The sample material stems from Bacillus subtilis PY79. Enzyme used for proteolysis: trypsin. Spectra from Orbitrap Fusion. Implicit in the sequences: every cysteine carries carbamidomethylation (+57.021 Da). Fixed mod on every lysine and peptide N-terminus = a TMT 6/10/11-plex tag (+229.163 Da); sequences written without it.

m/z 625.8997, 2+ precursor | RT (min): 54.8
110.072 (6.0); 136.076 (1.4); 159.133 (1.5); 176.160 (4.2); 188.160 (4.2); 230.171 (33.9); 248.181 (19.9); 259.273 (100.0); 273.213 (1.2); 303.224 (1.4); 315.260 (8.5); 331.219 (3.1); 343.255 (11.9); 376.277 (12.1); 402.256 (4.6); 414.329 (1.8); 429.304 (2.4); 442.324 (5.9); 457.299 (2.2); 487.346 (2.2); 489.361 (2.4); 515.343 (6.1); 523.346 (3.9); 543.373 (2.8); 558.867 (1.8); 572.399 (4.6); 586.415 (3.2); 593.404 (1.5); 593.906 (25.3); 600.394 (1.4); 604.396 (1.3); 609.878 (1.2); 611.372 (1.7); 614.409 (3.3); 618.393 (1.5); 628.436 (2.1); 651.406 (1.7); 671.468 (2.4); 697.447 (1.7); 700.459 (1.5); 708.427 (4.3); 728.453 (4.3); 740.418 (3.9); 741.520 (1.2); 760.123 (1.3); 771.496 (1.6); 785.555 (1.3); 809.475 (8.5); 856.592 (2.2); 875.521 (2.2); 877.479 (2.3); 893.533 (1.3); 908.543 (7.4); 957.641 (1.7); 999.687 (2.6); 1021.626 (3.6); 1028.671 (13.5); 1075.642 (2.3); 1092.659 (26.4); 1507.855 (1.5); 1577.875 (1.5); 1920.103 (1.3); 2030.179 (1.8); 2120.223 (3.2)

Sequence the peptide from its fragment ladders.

For precursor m/z 625.8997 and charge 2+: neutral mass 1249.785 Da.

We read the y series from the C-terminus, starting from water plus a proton (19.018):
y1 376.277: +357.259 = K(+229.16)
y2 523.346: +147.069 = F
y3 651.406: +128.060 = Q
y4 708.427: +57.021 = G
y5 809.475: +101.048 = T
y6 908.543: +99.068 = V
Gap from the last y ion to MH+: 342.25 = L/I with the terminal +229.16

b series, read from the N-terminus, beginning at a proton (1.007):
b1 343.255: +342.248 = L/I with the terminal +229.16
b2 442.324: +99.069 = V
b3 543.373: +101.049 = T
b4 600.394: +57.021 = G
b5 728.453: +128.059 = Q
b6 875.521: +147.068 = F
Remaining mass between the last b ion and MH+ - H2O: 357.26 = K(+229.16)

Peptide match LVTGQFK; calc. mass 1249.780 Da. The masses do not tell L from I, so that choice is not read from the ladders.

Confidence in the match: confident
Marked peaks:
230.171  cleaved tag
376.277  y1
343.255  b1
809.475  y5
315.260  a1
908.543  y6
442.324  b2
572.399  a4
708.427  y4
728.453  b5
523.346  y2
543.373  b3
875.521  b6
414.329  a2
651.406  y3
700.459  a5
600.394  b4